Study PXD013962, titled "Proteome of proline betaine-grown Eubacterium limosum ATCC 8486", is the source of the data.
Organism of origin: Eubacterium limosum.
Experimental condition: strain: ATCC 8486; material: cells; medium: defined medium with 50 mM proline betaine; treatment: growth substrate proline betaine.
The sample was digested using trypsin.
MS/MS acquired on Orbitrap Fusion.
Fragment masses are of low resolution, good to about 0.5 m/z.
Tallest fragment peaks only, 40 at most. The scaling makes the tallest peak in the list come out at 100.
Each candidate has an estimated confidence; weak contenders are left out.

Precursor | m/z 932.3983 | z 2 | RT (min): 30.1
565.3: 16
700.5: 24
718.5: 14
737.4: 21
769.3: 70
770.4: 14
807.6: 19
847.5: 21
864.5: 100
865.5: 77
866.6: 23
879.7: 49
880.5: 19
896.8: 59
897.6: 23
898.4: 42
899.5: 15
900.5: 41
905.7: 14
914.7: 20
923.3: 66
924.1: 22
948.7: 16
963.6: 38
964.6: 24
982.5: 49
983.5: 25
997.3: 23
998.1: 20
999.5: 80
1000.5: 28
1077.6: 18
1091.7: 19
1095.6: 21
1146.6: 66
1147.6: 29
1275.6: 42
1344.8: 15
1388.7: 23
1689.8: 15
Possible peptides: {"GMGTELEFTEGM(ox)QFDR": 0.99}
Modified residues: oxidation on M12 | Theoretical neutral mass: 1862.7815 Da | Precursor mass error: +0.3 ppm | Bonds covered: 8 of 15 | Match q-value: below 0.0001 | Order not shown by the fragments: G1-E5, G11-M12, Q13-D15
Annotation: y4 at 565.3; b7-H2O at 700.5; b7 at 718.5; y6 at 769.3; y6 13C at 770.4; b8-H2O at 847.5; y7 at 898.4; y7 13C at 899.5; parent-H2O++ at 923.3; y8-NH3 at 982.5; y8-NH3 13C at 983.5; y8 at 999.5; y8 13C at 1000.5; b10-H2O at 1077.6; b10 at 1095.6; y9 at 1146.6; y9 13C at 1147.6; y10 at 1275.6; y11 at 1388.7; b15 at 1689.8